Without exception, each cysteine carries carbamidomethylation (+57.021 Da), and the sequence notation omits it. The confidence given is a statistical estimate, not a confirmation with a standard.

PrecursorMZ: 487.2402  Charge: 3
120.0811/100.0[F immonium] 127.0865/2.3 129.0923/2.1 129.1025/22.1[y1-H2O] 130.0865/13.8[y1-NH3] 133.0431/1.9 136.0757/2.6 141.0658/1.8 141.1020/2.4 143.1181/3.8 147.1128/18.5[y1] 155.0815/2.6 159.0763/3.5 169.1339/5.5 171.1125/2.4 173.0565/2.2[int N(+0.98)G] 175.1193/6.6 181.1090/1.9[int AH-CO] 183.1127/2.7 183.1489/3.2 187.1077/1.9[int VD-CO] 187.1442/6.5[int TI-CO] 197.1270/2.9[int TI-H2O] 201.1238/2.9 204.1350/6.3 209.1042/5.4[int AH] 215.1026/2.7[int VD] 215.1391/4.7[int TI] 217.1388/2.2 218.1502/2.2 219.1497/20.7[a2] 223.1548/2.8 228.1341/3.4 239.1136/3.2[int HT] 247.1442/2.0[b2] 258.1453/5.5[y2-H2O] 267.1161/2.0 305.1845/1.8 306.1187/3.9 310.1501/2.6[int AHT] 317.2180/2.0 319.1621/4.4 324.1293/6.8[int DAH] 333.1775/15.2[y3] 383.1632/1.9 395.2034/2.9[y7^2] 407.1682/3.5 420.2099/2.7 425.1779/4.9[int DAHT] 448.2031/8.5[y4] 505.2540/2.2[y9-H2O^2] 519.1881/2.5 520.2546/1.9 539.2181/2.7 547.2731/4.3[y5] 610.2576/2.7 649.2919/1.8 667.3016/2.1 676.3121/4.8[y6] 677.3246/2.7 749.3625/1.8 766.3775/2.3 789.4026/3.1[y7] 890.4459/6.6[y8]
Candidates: {"FVDAHTIEVN(+0.98)GEK": 0.99}
Modified residues: deamidation on N10
Matched intensity: 72%
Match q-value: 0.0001
Protein match: Glutathione reductase (gor, B4EZ75)
Position in protein: 117-129
Species: Proteus mirabilis
Neutral mass: 1458.699 Da
Order taken from the database: F1-V2, D3-H5, G11-E12

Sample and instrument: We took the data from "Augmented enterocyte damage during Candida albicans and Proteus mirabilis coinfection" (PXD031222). Species listed for the study: Candida albicans and Proteus mirabilis HI4320. Sample details: strain: HI4320; medium: KBM cell culture medium; treatment: none (unconditioned medium); time: 5 h. Cleavage enzyme: trypsin. The experiment used Q Exactive HF as its mass spectrometer.